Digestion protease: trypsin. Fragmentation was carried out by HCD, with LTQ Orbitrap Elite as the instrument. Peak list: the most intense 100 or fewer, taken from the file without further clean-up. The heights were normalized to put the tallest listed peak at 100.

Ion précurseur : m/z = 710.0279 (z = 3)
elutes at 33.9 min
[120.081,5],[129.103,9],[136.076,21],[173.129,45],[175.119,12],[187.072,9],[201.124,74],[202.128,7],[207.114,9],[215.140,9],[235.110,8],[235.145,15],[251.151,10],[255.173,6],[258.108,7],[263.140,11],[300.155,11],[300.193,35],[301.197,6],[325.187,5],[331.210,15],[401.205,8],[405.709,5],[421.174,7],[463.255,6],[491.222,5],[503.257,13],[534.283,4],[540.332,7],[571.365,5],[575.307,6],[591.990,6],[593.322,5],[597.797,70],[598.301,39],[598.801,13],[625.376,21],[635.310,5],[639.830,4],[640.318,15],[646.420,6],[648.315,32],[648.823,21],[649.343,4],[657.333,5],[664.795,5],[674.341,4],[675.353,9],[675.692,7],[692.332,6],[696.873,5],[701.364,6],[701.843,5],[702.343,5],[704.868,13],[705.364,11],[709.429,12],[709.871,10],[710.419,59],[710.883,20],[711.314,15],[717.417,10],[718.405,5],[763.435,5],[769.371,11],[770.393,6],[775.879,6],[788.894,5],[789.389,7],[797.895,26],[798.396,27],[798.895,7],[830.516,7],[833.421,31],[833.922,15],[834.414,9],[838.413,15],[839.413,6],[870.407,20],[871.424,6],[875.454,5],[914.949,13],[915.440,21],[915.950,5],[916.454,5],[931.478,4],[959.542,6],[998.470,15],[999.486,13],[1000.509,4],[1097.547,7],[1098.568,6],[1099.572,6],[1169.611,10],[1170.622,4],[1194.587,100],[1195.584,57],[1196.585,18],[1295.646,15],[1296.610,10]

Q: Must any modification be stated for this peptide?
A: No reportable modification.

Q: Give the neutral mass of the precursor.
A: By the relation M = (m/z − 1.00728) × 3, M is 2127.062 Da.

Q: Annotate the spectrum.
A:
y1: 175.12
y3: 331.21
y5: 503.26
y6: 640.32
y7: 769.37
y8: 870.41
y9: 998.47
y10: 1097.55
y11: 1194.59
y11++: 597.80
y12: 1295.65
y12++: 648.32
y13++: 704.87
y15++: 797.90
y16++: 833.42
y17++: 914.95
b2: 201.12
b3: 300.19
b4: 463.26
y9-NH3++: 491.22
y15-H2O++: 788.89
y15-NH3++: 789.39
a2: 173.13
internal GE: 187.07
internal YA-CO: 207.11
internal LT: 215.14
internal YA: 235.11
internal VY-CO: 235.15
internal AGE: 258.11
internal VY: 263.14
internal GEL: 300.16
internal PVQ: 325.19
internal GELT: 401.21
internal YAGE: 421.17
Imm-Y: 136.08
b2 isotope: 202.13
b3 isotope: 301.20
y11++ isotope: 598.30
y11++ 2nd isotope: 598.80
y12++ isotope: 648.82
y13++ isotope: 705.36
y15++ isotope: 798.40
y15++ 2nd isotope: 798.90
y16++ isotope: 833.92
y11 isotope: 1195.58
y11 2nd isotope: 1196.59

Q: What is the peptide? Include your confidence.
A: SLVYAGELTPVQTEHGDGVR, probability 0.99

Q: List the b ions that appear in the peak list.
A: b2, b3 and b4.

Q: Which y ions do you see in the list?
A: y1, y3, y5, y6, y7, y8, y9, y10, y11, y12, y13, y15, y16 and y17.

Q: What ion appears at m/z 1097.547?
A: Peak m/z 1097.547 -> y10: the last 10 residues (VQTEHGDGVR), charge 1+.